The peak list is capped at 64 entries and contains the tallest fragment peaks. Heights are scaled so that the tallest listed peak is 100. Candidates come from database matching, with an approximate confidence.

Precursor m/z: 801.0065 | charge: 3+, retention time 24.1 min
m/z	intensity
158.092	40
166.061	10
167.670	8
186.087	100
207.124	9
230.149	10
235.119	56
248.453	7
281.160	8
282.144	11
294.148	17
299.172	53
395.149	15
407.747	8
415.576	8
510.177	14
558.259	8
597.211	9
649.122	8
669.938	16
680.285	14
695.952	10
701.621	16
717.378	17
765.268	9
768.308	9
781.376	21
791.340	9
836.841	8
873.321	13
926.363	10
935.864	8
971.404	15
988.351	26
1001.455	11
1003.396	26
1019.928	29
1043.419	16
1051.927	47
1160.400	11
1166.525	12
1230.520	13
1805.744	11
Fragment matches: [(294.148, "y2"), (781.376, "y6"), (1001.455, "y8"), (558.259, "y9(2+)"), (1230.520, "y10"), (680.285, "y11(2+)"), (1003.396, "y16(2+)"), (1051.927, "y17(2+)"), (701.621, "y17(3+)"), (186.087, "b2"), (299.172, "b3"), (230.149, "y2-CH4SO"), (717.378, "y6-CH4SO"), (1166.525, "y10-CH4SO"), (926.363, "y15-NH3(2+)"), (971.404, "y16-CH4SO(2+)"), (1019.928, "y17-CH4SO(2+)"), (1043.419, "y17-NH3(2+)"), (281.160, "b3-H2O"), (282.144, "b3-NH3"), (158.092, "a2"), (207.124, "int PH-CO"), (235.119, "int PH"), (395.149, "int PHC[Carbamidomethyl]"), (510.177, "int PHC[Carbamidomethyl]D"), (597.211, "int PHC[Carbamidomethyl]DS")]
Proposed peptides:
#1 NAIPHC[Carbamidomethyl]DSFEDNGYTKEEM[Oxidation]K | strong
PTMs: carbamidomethylation on C6 and oxidation on M19
Elemental formula: C100H149N27O38S2
Calculated monoisotopic mass: 2399.9998 Da
Precursor error: -0.9 ppm
Share of listed intensity explained: 77%
Bonds covered: 9 of 19
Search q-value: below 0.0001
Organism: Flavobacterium johnsoniae
Observed mass: 2399.998 Da
Residues whose order the peaks leave open: N1-A2, H5-F9, G13-Y14, T15-E18, M19-K20

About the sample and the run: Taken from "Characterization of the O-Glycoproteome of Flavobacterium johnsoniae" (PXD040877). Species sampled: Flavobacterium johnsoniae UW101. The study characterises the O-glycoproteome of the gliding Bacteroidota bacterium Flavobacterium johnsoniae, identifying glycosylation sites and the major glycan structure. Cells were fractionated into membrane (cell envelope), soluble and culture fluid fractions. Each fraction was separated by SDS-PAGE into 12 bands and analysed. Conditions of this sample: strain: UW101; extract: SDS-PAGE gel bands, trypsin digest. Proteolytic enzyme: trypsin. Instrument for these spectra: Orbitrap Fusion Lumos.